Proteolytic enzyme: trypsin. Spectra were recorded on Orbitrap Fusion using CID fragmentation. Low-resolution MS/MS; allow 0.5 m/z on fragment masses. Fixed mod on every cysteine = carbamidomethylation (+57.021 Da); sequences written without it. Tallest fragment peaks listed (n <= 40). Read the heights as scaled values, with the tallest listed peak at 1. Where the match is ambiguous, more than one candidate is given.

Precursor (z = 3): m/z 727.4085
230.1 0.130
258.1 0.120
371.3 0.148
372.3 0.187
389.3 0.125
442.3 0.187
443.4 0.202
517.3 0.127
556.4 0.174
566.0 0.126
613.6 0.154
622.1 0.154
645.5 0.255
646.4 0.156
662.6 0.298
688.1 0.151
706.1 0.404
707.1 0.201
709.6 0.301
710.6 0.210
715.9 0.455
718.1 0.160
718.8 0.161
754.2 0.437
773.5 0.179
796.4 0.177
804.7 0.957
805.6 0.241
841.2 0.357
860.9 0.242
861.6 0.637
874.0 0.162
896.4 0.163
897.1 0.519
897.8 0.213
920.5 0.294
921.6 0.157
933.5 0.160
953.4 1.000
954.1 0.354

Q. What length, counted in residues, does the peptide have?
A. Length: 18 residues.

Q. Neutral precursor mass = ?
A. 2179.204 Da = 3 × (m/z − 1.00728).

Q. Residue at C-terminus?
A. R, arginine.

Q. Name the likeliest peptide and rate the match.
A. QFLALTSERTLFQQTLQR
Confidence: high
Alternatives: none in contention

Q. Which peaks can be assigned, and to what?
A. b2-H2O 258.1, b3-H2O 371.3, b3-NH3 372.3, b3 389.3, b4-H2O 442.3, y4 517.3, b5-NH3 556.4, b11-H2O^2+ 622.1, y5 645.5, y12^2+ 754.2, y6 773.5, y13^2+ 804.7, y14^2+ 860.9, b15-H2O^2+ 874.0, y15^2+ 896.4, y7 920.5, y7 13C 921.6, y16^2+ 953.4

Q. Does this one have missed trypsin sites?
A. Yes, 1: after R9.

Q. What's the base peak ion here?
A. The annotation at m/z 953.4 is y16^2+, which stands for the last 16 residues (LALTSERTLFQQTLQR), charge 2+.